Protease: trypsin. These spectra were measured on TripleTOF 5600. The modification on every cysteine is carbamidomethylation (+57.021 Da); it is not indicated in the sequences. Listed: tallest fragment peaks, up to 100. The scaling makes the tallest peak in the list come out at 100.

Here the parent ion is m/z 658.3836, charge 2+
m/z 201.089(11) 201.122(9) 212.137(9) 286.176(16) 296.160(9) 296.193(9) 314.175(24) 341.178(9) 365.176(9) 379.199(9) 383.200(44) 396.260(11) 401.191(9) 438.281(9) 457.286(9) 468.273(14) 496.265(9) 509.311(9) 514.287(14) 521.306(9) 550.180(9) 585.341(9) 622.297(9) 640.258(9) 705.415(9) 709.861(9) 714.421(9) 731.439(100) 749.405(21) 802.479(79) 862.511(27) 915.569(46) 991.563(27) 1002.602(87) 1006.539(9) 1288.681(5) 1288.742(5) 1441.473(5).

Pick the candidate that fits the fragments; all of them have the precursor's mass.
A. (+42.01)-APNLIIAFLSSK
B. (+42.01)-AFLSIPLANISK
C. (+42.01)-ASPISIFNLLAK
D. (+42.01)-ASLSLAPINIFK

D fits best. A count of matched b and y ions gives 0 for A, 0 for B, 2 for C and 8 for D.

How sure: almost certain
Explained peaks: 201.089 is b2, 201.122 is SL internal, 286.176 is a3, 296.160 is b3-H2O, 314.175 is b3, 383.200 is b4-H2O, 514.287 is b5, 521.306 is y4, 585.341 is PINIF internal, 714.421 is y6-NH3, 731.439 is y6, 802.479 is y7, 915.569 is y8, 1002.602 is y9